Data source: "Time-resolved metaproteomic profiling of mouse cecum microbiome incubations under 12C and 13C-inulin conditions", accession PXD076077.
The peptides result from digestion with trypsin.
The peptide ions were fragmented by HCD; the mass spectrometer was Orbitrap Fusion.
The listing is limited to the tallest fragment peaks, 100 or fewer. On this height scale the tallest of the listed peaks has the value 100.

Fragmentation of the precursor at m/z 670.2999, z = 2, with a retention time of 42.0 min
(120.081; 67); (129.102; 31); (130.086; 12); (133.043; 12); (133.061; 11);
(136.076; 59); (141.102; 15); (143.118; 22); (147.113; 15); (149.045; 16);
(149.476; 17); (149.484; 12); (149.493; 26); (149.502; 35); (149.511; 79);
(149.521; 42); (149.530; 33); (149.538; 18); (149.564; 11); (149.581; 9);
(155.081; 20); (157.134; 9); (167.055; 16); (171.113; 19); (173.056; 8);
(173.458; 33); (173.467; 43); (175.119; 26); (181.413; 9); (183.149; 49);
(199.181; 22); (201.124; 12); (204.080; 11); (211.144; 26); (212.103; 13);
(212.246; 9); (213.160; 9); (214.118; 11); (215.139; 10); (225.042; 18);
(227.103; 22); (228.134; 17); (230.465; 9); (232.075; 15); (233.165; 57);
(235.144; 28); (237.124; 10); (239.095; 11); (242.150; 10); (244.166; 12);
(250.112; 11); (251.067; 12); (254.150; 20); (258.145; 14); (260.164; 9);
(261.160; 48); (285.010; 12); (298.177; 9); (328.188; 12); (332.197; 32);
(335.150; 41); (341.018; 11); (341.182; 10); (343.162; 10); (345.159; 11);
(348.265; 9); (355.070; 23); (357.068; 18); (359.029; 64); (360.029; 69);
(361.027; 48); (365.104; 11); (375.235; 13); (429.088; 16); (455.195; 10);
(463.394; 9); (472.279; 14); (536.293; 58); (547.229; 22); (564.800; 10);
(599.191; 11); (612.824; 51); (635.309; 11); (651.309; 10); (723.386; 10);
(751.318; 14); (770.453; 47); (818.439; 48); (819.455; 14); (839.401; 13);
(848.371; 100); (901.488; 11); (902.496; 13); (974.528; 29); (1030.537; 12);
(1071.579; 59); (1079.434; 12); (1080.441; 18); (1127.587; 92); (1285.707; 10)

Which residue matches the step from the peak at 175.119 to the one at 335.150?
Observed 160.031, residue mass 160.031, matched to cysteine (C) with carbamidomethylation.

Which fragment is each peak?
y1+ +R: 175.119
y2+ +C[+57.0215]: 335.150
y4+ +PD: 547.229
y6+ +GF: 751.318
y7+ +P: 848.371
y9+ +AC[+57.0215]: 1079.434
b2+ +FL: 261.160
b3+ +A: 332.197
a2+: 233.165
imm(F): 120.081
imm(C(cam)): 133.043

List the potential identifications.
FLAC[+57.0215]PGFPDC[+57.0215]R (0.99)

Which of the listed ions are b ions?
b2 and b3.

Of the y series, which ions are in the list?
y1, y2, y4, y6, y7 and y9.

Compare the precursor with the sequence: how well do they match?
Compared with the calculated m/z (670.2997), the error amounts to +0.2 ppm.